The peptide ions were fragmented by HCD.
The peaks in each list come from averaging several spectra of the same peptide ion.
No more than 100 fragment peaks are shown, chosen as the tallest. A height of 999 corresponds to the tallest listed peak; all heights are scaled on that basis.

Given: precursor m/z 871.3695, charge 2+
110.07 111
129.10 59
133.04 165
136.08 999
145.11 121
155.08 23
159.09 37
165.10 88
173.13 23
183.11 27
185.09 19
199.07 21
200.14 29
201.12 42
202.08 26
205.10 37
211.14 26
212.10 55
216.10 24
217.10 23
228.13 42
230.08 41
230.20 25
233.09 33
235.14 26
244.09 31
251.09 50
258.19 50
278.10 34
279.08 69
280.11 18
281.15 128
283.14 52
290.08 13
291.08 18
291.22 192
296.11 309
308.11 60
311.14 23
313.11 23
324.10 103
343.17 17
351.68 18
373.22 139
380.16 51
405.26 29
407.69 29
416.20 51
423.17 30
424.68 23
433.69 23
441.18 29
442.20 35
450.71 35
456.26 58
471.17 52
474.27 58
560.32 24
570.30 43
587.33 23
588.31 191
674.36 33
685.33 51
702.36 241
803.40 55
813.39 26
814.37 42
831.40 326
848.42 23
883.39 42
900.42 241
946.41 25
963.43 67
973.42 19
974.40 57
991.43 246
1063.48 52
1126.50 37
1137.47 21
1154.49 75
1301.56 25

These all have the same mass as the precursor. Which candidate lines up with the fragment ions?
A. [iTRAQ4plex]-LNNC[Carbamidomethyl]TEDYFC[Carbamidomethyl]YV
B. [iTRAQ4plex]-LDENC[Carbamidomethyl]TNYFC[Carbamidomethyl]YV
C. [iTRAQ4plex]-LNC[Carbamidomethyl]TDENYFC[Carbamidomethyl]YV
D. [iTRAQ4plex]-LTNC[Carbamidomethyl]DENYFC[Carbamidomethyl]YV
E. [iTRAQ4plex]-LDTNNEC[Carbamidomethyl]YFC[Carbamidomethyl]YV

E: [iTRAQ4plex]-LDTNNEC[Carbamidomethyl]YFC[Carbamidomethyl]YV. Matches among the b and y ions: 6 for A, 7 for B, 6 for C, 6 for D and 11 for E.

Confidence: 0.99
Annotation: imm C(cam) (133.04), imm Y (136.08), intact tag (145.11), internal-TN (216.10), a1+ (230.20), internal-NE (244.09), b1+ (258.19), internal-FC[Carbamidomethyl]-CO (280.11), y2+ (281.15), internal-YF-CO (283.14), internal-EC[Carbamidomethyl] (290.08), internal-C[Carbamidomethyl]Y-CO (296.11), internal-FC[Carbamidomethyl] (308.11), internal-YF (311.14), internal-C[Carbamidomethyl]Y (324.10), b2+ (373.22), y3-H2O+ (423.17), y3+ (441.18), b3-H2O+ (456.26), internal-C[Carbamidomethyl]YF (471.17), b3+ (474.27), a4+ (560.32), b4-H2O+ (570.30), b4+ (588.31), a5+ (674.36), b5-NH3+ (685.33), b5+ (702.36), a6+ (803.40), b6-H2O+ (813.39), b6-NH3+ (814.37), b6+ (831.40), a7+ (963.43), b7-H2O+ (973.42), b7-NH3+ (974.40), b7+ (991.43), a8+ (1126.50), b8-NH3+ (1137.47), b8+ (1154.49), b9+ (1301.56)